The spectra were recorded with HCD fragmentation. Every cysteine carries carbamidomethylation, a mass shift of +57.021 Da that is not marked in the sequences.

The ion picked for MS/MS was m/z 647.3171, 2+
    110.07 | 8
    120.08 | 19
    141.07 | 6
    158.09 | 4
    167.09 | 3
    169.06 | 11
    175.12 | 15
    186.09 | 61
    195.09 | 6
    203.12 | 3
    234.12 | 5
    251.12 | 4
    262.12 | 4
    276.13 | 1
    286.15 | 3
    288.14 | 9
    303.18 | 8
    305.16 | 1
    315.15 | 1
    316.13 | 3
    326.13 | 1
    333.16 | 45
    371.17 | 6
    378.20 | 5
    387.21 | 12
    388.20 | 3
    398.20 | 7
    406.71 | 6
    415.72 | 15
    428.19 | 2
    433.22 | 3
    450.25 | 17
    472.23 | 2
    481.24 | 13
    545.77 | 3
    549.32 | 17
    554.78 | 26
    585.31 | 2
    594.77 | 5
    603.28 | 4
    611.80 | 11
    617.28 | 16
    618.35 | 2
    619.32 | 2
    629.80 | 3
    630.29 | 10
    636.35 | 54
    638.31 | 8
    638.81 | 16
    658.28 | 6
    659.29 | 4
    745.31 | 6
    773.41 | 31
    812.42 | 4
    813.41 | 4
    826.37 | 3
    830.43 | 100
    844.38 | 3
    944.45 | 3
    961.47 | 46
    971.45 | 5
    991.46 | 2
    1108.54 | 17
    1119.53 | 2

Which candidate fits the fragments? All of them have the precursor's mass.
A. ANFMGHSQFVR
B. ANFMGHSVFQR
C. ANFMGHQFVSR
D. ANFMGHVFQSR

B

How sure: secure
Ions assigned: 110.07 = Imm-H, 120.08 = Imm-F, 158.09 = a2, 167.09 = int GH-CO, 169.06 = b2-NH3, 175.12 = y1, 186.09 = b2, 195.09 = int GH, 234.12 = int NF-CO, 262.12 = int NF, 276.13 = int FQ, 286.15 = y2-NH3, 303.18 = y2, 305.16 = a3, 315.15 = b3-H2O, 316.13 = b3-NH3, 326.13 = int MGH, 333.16 = b3, 378.20 = y6-H2O 2+, 387.21 = y6 2+, 406.71 = y7-H2O 2+, 415.72 = y7 2+, 433.22 = y3-NH3, 450.25 = y3, 472.23 = y8-H2O 2+, 481.24 = y8 2+, 545.77 = y9-H2O 2+, 549.32 = y4, 554.78 = y9 2+, 603.28 = y10-NH3 2+, 611.80 = y10 2+, 618.35 = y5-H2O, 619.32 = y5-NH3, 630.29 = a6, 636.35 = y5, 638.31 = p-H2O 2+, 638.81 = p-NH3 2+, 658.28 = b6, 745.31 = b7, 773.41 = y6, 812.42 = y7-H2O, 813.41 = y7-NH3, 826.37 = b8-H2O, 830.43 = y7, 844.38 = b8, 944.45 = y8-NH3, 961.47 = y8, 991.46 = b9, 1108.54 = y9